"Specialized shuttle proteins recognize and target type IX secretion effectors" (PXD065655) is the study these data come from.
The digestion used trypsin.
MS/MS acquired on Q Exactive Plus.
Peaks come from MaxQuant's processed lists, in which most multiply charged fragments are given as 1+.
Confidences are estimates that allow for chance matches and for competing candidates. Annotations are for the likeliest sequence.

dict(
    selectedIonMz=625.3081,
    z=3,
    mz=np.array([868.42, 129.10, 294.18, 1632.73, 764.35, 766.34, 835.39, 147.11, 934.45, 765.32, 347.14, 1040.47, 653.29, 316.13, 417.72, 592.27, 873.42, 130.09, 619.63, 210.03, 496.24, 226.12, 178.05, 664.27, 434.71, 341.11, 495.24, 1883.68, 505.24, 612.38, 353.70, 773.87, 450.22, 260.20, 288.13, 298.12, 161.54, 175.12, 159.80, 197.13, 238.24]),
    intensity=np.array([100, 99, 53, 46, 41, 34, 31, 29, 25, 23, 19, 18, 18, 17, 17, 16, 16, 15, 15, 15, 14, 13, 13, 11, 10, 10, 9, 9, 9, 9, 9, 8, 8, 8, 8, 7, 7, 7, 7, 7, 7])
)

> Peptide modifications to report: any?
No.

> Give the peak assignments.
147.11 -> y1 +K; 294.18 -> y2 +F; 496.24 -> y4 +SD; 868.42 -> y7 +PQF; 434.71 -> y7^2; 1040.47 -> y9 +GD; 653.29 -> y11^2 +HQ; 766.34 -> y13^2 +PE; 1632.73 -> y14 +T; 873.42 -> y15^2 +L; 353.70 -> b6^2; 417.72 -> b7^2 +Q; 129.10 -> y1-H2O; 130.09 -> y1-NH3; 495.24 -> b9-NH3^2; 619.63 -> precursor-NH3^3; 226.12 -> int PQ; 664.27 -> int PEHQGD

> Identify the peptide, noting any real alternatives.
KLTPEHQGDPQFSDFK
Certainty: almost certain

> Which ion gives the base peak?
The ion observed at m/z 868.42 is y7. It represents the last 7 residues (PQFSDFK), charge 1+.

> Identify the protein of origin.
Type IX secretion system membrane protein PorP/SprF (Fjoh_3951, A5FCV6), residues 129 to 144.

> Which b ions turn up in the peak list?
b6 and b7.

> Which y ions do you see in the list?
y1, y2, y4, y7, y9, y11, y13, y14 and y15.